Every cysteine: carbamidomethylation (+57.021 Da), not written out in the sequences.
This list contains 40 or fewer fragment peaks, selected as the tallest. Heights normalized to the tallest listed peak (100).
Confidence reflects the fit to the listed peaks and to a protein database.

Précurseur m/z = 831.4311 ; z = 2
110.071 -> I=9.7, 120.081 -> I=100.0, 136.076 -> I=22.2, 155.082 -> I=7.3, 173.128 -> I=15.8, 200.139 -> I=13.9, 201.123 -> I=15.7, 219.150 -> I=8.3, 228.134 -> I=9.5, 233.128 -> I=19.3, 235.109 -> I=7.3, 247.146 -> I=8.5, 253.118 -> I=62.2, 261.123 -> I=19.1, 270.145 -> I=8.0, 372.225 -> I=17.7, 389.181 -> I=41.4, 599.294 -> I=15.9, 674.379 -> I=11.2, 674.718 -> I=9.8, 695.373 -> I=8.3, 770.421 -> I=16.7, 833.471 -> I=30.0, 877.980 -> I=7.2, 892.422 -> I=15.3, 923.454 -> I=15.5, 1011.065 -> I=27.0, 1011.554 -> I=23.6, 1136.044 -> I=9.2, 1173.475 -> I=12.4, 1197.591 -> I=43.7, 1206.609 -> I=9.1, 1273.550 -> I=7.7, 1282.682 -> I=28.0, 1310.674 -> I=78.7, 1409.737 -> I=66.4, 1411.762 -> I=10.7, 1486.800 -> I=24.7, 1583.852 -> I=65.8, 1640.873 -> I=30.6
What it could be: {"VTSVVFHPSQDLVFS": 0.85}
Formula: C77H116N18O23 | Theoretical neutral mass: 1660.8461 Da | Matched intensity: 51% | Bonds covered: 5 of 14 | From protein: Pre-mRNA-processing factor 19 (PRPF19, Q9UMS4) | Residues: 267-281 | Protein's organism: Homo sapiens | Termini: one end was not made by the enzyme | Order not shown by the fragments: V1-T2, S3-H7, P8-D11, F14-S15
Marked peaks: y(2) at 253.12, b(2) at 201.12, b(7) at 770.42, b(11) at 1197.59, b(11)^2+ at 599.29, b(12) at 1310.67, b(13) at 1409.74, y(2)-H2O at 235.11, b(3)-H2O at 270.15, a(2) at 173.13, a(12) at 1282.68, internal VF-CO at 219.15, internal VF at 247.15, H immonium at 110.07, F immonium at 120.08

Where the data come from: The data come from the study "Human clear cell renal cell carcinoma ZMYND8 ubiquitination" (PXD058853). Taxon: Homo sapiens. Conditions of this sample: strain: HEK293T; material: cell lysate immunoprecipitate; genotype: overexpression of tagged ZMYND8, ubiquitin and SPOP. Digest: trypsin. Spectra from LTQ Orbitrap Elite. Where isotope peaks gave a fragment's charge, it was converted to its singly charged m/z.